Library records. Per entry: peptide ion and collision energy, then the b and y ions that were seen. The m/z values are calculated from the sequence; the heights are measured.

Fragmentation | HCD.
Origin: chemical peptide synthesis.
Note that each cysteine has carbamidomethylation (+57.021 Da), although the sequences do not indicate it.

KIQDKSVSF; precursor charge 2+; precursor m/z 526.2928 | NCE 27
253.12; 1.00 y2
166.09; 0.33 y1
443.75; 0.33 b8^2
799.47; 0.33 b7
810.40; 0.33 y7
242.19; 0.22 b2
400.24; 0.22 b7^2
485.27; 0.22 b4
923.48; 0.22 y8
567.31; 0.11 y5
613.37; 0.11 b5
682.34; 0.11 y6

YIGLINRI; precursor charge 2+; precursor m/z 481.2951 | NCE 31
685.44; 1.00 y6
515.33; 0.14 y4
798.52; 0.09 y7
277.15; 0.07 b2
334.18; 0.06 b3
402.25; 0.06 y3
628.41; 0.05 y5

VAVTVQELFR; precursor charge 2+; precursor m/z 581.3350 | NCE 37
892.49; 1.00 y7
171.11; 0.65 b2
692.37; 0.53 y5
791.44; 0.46 y6
991.56; 0.43 y8
1062.59; 0.20 y9
564.31; 0.19 y4
175.12; 0.15 y1
435.27; 0.14 y3
322.19; 0.09 y2
270.18; 0.07 b3
371.23; 0.05 b4
396.22; 0.02 y6^2

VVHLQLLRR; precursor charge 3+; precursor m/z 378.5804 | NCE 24
468.30; 1.00 y7^2
399.77; 0.22 y6^2
517.83; 0.22 y8^2
199.14; 0.04 b2
175.12; 0.03 y1
336.20; 0.03 b3
343.23; 0.03 y5^2

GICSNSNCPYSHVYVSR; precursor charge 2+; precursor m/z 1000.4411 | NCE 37
1107.56; 1.00 y9
524.28; 0.48 y4
847.44; 0.32 y7
1267.59; 0.30 y10
760.41; 0.29 y6
623.35; 0.27 y5
262.15; 0.25 y2
361.22; 0.21 y3
1381.63; 0.17 y11
1468.66; 0.16 y12
175.12; 0.15 y1
1010.51; 0.13 y8
331.14; 0.12 b3
1669.74; 0.11 y14
171.11; 0.09 b2
1582.71; 0.07 y13
554.28; 0.04 y9^2
619.25; 0.03 b6

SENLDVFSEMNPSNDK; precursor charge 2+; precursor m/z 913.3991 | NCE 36
560.27; 1.00 y5
217.08; 0.39 b2
331.12; 0.31 b3
1021.43; 0.21 y9
1168.49; 0.21 y10
674.31; 0.15 y6
805.35; 0.13 y7
376.18; 0.12 y3
463.21; 0.12 y4
559.24; 0.12 b5
147.11; 0.08 y1
658.30; 0.08 b6
1267.56; 0.08 y11
444.21; 0.07 b4
262.14; 0.06 y2
934.39; 0.06 y8
1382.59; 0.02 y12

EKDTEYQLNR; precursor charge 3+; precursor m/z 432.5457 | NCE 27
402.25; 1.00 y3
530.30; 0.55 y4
289.16; 0.28 y2
603.26; 0.16 b5
693.37; 0.16 y5
175.12; 0.12 y1
766.33; 0.06 b6
347.19; 0.05 y5^2
474.22; 0.05 b4
201.63; 0.04 y3^2
373.17; 0.04 b3
258.14; 0.03 b2
583.79; 0.02 y9^2
894.38; 0.02 b7
265.66; 0.01 y4^2
462.23; 0.01 y7^2

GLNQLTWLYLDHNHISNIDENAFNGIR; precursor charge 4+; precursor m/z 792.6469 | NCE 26
606.34; 1.00 y5
459.27; 0.51 y4
171.11; 0.50 b2
677.37; 0.43 y6
791.42; 0.42 y7
999.82; 0.42 y25^3
881.43; 0.41 y22^3
920.46; 0.38 y8
1040.00; 0.36 y18^2
1035.49; 0.34 y9
1189.08; 0.34 b20^2
983.46; 0.32 y17^2
345.22; 0.30 y3
919.12; 0.27 y23^3
961.81; 0.25 y24^3
413.21; 0.22 b4
1281.62; 0.21 b22^2
1178.08; 0.18 y20^2
1121.54; 0.17 y19^2
793.06; 0.15 b20^3
1349.64; 0.11 y12
285.16; 0.10 b3
526.30; 0.10 b5
1246.10; 0.10 b21^2
925.95; 0.09 y16^2
1124.56; 0.09 b19^2
175.12; 0.08 y1
1321.64; 0.08 y22^2
853.43; 0.07 b14^2
1067.05; 0.07 b18^2
1262.61; 0.07 y11
800.40; 0.06 y14^2
288.20; 0.05 y2

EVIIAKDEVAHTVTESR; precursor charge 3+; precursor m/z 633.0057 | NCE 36
229.12; 1.00 b2
692.36; 0.83 y6
262.15; 0.62 y2
900.45; 0.57 y8
829.42; 0.50 y7
721.87; 0.47 y13^2
591.31; 0.39 y5
686.35; 0.32 y12^2
342.20; 0.31 b3
492.24; 0.28 y4
1243.59; 0.23 y11
778.41; 0.21 y14^2
622.30; 0.19 y11^2
999.52; 0.19 y9
415.21; 0.14 y7^2
175.12; 0.13 y1
1128.56; 0.13 y10
391.19; 0.07 y3
564.79; 0.07 y10^2
450.73; 0.05 y8^2
455.29; 0.05 b4
834.95; 0.05 y15^2
1442.72; 0.05 y13
500.26; 0.04 y9^2
1371.69; 0.04 y12
898.49; 0.03 b8
753.91; 0.01 b14^2
1068.59; 0.01 b10

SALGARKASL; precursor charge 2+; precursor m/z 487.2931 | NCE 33
702.43; 1.00 y7
408.26; 0.50 y8^2
815.51; 0.50 y8
159.08; 0.31 b2
351.72; 0.20 y7^2
443.78; 0.17 y9^2
684.42; 0.17 b7
219.13; 0.10 y2
645.40; 0.10 y6
378.23; 0.08 b8^2
755.45; 0.08 b8
421.75; 0.07 b9^2
342.71; 0.06 b7^2
132.10; 0.05 y1
272.16; 0.05 b3
574.37; 0.05 y5
418.27; 0.02 y4
556.32; 0.02 b6
842.48; 0.02 b9
886.55; 0.02 y9
329.18; 0.01 b4

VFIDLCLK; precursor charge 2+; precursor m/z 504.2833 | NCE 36
761.42; 1.00 y6
648.34; 0.98 y5
533.31; 0.81 y4
420.23; 0.76 y3
247.14; 0.54 b2
260.20; 0.38 y2
908.49; 0.32 y7
147.11; 0.14 y1
360.23; 0.02 b3
475.26; 0.02 b4